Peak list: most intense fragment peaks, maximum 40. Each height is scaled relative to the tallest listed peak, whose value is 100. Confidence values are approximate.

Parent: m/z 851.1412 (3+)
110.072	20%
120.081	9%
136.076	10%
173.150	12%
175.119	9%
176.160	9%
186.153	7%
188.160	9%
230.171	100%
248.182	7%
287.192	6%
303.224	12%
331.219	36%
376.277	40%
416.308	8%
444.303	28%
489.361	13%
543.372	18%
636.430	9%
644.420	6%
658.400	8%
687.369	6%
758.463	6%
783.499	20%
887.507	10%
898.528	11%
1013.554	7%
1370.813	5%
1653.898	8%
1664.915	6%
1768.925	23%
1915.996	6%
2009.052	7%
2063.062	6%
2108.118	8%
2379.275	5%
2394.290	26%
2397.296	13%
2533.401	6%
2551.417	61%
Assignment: [TMT6plex]-TIVTNEYMK[TMT6plex]DDFFIK[TMT6plex]
Confidence in the match: 0.99
Modifications: a TMT 6/10/11-plex tag on the N-terminus, a TMT 6/10/11-plex tag on K9 and a TMT 6/10/11-plex tag on K15
Molecular formula: C110[13C]12H190N21[15N]3O32S
Calculated monoisotopic mass: 2550.4012 Da
Precursor mass error: +0.2 ppm
Matched intensity: 77%
Protein: Phosphatidylinositol transfer protein beta isoform (PITPNB, P48739)
Residues: 96-110
Organism: Homo sapiens
Observed mass: 2550.402 Da
Order taken from the database: Y7-M8
Matched peaks:
120.081: imm. F
136.076: imm. Y
230.171: tag ion
303.224: a1
331.219: b1
376.277: y1
416.308: a2
444.303: b2
489.361: y2
543.372: b3
636.430: y3
644.420: b4
758.463: b5
783.499: y4
887.507: b6
898.528: y5
1013.554: y6
1370.813: y7
1653.898: b10
1664.915: y9
1768.925: b11
1915.996: b12
2009.052: y12
2063.062: b13
2108.118: y13
2551.417: p

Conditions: The sample derives from Homo sapiens. Sample conditions: strain: iPSC line with NKX2-1 GFP and SFTPC tdTomato reporters; material: iPSC-derived alveolar epithelial type 2 cells; genotype: doxycycline-inducible KRAS G12D in AAVS1; extract: whole proteome; tmt mix: doxycycline vs vehicle. Peptides were produced with trypsin as the protease. Mass spectrometer used: Q Exactive HF-X. The software merged each recognised isotope cluster into one peak at charge 1.